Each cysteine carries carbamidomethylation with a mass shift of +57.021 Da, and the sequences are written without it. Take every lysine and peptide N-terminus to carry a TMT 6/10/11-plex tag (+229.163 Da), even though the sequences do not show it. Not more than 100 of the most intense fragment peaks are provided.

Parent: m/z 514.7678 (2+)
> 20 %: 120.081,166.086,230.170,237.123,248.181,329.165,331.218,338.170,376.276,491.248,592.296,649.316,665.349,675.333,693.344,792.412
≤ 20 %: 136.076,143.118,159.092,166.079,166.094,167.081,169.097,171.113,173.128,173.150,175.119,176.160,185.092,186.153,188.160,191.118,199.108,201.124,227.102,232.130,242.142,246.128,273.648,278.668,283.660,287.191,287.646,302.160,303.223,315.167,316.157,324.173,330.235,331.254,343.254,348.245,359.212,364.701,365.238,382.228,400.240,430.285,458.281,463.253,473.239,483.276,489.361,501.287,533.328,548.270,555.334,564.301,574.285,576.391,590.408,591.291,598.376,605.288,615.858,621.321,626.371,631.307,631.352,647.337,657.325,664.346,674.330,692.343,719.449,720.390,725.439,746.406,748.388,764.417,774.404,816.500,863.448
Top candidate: TCTTVAF (prob. 98%)
Mods: only the fixed ones | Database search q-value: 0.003 | From protein: Large ribosomal subunit protein eL8 (RPL7A, P62424) | Cleavage: one end was not made by the enzyme
Annotated peaks: y1 at 166.086 | y2 at 237.123 | b1 at 331.218 | b2 at 491.248 | b3 at 592.296 | b4 at 693.344 | b5 at 792.412 | b6 at 863.448 | b2-H2O at 473.239 | b3-H2O at 574.285 | b4-H2O at 675.333 | b5-H2O at 774.404 | a1 at 303.223 | a2 at 463.253 | a3 at 564.301 | a4 at 665.349 | a5 at 764.417 | int VA-CO at 143.118 | int VA at 171.113 | int TV-CO at 173.128 | int TV at 201.124 | imm F at 120.081 | intact tag at 230.170

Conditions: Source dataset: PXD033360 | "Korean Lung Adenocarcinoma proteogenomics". Organism of origin: Homo sapiens. The sample: material: lung tissue; clinical group: never-smoker lung adenocarcinoma without EGFR or ALK alteration; extract: tryptic peptides, high-pH reversed-phase fraction, global proteome; fraction: 13. The enzyme used for digestion was trypsin. Instrument = Q Exactive; fragmentation = HCD.